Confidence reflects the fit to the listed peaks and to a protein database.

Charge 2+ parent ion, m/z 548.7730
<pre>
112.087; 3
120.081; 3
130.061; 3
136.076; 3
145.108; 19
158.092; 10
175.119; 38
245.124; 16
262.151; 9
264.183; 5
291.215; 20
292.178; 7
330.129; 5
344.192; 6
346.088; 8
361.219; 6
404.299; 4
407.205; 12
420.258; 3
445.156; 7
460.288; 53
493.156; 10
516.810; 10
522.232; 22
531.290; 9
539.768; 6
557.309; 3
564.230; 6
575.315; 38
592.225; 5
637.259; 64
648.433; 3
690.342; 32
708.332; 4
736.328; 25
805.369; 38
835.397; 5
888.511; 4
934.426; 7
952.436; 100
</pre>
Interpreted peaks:
- 175.119: y1
- 262.151: y2
- 361.219: y3
- 460.288: y4
- 575.315: y5
- 690.342: y6
- 805.369: y7
- 292.178: b1
- 407.205: b2
- 522.232: b3
- 637.259: b4
- 736.328: b5
- 835.397: b6
- 158.092: y1-NH3
- 245.124: y2-NH3
- 344.192: y3-NH3
- 557.309: y5-H2O
- 264.183: a1
- 708.332: a5
- 539.768: p-H2O 2+
- 330.129: DDV internal
- 346.088: DDD internal
- 445.156: DDDV internal
- 112.087: imm(R-NH3)
- 120.081: imm(F)
- 145.108: intact tag
Peptide: [iTRAQ4plex]-FDDDVVSR, 0.99
Modifications: an iTRAQ 4-plex tag on the N-terminus; Theoretical neutral mass: 1095.5318 Da; Mass error: -0.4 ppm; Intensity explained: 70%; Bonds covered: 7 of 7; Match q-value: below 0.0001; Protein match: Ubiquitin carboxyl-terminal hydrolase 7 (Usp7, Q6A4J8); Position in protein: 481-488; Protein's organism: Mus musculus; Observed mass: 1095.531 Da; Residues the ladder does not order: none

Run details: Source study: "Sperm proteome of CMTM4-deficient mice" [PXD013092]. Sample organism: Mus musculus. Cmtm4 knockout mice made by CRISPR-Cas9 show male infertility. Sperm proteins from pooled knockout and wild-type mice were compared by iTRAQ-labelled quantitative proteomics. Sample conditions: material: sperm; itraq mix: Cmtm4 knockout and wild type. Digestion was done with trypsin. Note that the instrument was Q Exactive.